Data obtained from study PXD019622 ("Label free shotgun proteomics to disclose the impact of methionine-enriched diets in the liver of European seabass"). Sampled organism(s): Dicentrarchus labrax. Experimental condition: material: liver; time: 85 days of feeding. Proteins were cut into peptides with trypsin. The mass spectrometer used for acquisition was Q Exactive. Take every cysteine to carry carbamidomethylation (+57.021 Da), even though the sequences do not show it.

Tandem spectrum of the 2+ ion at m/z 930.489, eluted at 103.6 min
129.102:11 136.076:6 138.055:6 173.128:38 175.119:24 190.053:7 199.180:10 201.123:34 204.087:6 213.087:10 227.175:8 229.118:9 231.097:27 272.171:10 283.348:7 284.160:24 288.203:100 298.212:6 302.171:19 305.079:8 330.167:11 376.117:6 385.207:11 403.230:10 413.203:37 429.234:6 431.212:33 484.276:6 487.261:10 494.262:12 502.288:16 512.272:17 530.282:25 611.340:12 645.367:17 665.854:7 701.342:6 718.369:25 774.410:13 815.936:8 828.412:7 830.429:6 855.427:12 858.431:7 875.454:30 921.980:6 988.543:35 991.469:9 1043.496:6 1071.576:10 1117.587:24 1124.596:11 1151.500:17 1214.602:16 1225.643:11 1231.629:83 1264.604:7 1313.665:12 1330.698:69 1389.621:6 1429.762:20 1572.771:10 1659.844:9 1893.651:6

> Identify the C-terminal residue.
R, that is, arginine.

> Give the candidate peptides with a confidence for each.
#1 SLTEVVNELTENKDLR - 99%

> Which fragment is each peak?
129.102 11 ?
136.076 6 ?
138.055 6 ?
173.128 38 a2
175.119 24 y1
190.053 7 ?
199.180 10 ?
201.123 34 b2
204.087 6 ?
213.087 10 int TE-18
227.175 8 ?
229.118 9 int EV
231.097 27 int TE
272.171 10 ?
283.348 7 ?
284.160 24 b3-18
288.203 100 y2
298.212 6 ?
302.171 19 b3
305.079 8 ?
330.167 11 int TEV
376.117 6 ?
385.207 11 ?
403.230 10 y3
413.203 37 b4-18
429.234 6 int TEVV
431.212 33 b4
484.276 6 ?
487.261 10 ?
494.262 12 ?
502.288 16 a5
512.272 17 b5-18
530.282 25 b5
611.340 12 b6-18
645.367 17 y5
665.854 7 y11^2
701.342 6 ?
718.369 25 ?
774.410 13 y6
815.936 8 ?
828.412 7 ?
830.429 6 y14^2
855.427 12 ?
858.431 7 y7-17
875.454 30 y7
921.980 6 prec-17^2
988.543 35 y8
991.469 9 ?
1043.496 6 ?
1071.576 10 ?
1117.587 24 y9
1124.596 11 ?
1151.500 17 ?
1214.602 16 y10-17
1225.643 11 ?
1231.629 83 y10
1264.604 7 ?
1313.665 12 y11-17
1330.698 69 y11
1389.621 6 ?
1429.762 20 y12
1572.771 10 b14
1659.844 9 y14
1893.651 6 ?

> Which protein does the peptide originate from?
All-trans-retinol 13,14-reductase (retsat.2, A0A8C4HDT6), residues 201 to 216.

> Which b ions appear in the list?
b2, b3, b4, b5 and b14.

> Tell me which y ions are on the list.
y1, y2, y3, y5, y6, y7, y8, y9, y10, y11, y12 and y14.